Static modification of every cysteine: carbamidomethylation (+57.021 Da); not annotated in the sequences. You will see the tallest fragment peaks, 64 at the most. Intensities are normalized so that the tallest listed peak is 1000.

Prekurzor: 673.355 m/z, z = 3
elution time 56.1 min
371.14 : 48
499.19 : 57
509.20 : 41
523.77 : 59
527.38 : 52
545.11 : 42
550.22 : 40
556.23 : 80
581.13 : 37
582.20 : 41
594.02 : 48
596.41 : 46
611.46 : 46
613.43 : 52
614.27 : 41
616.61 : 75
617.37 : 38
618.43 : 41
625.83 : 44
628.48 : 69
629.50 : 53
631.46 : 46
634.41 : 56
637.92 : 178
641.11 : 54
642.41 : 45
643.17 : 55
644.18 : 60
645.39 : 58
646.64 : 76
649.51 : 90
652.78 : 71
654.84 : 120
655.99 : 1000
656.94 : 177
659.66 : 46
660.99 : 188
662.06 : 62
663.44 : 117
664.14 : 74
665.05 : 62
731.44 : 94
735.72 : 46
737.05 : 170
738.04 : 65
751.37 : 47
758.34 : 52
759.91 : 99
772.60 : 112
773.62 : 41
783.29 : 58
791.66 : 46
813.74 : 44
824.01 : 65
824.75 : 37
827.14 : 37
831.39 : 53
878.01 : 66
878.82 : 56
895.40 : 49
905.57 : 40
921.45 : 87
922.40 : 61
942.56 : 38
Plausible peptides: unassigned

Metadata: The peptides result from digestion with trypsin. The fragments were produced by CID. Fragments were measured at unit resolution, so match them within 0.5 m/z.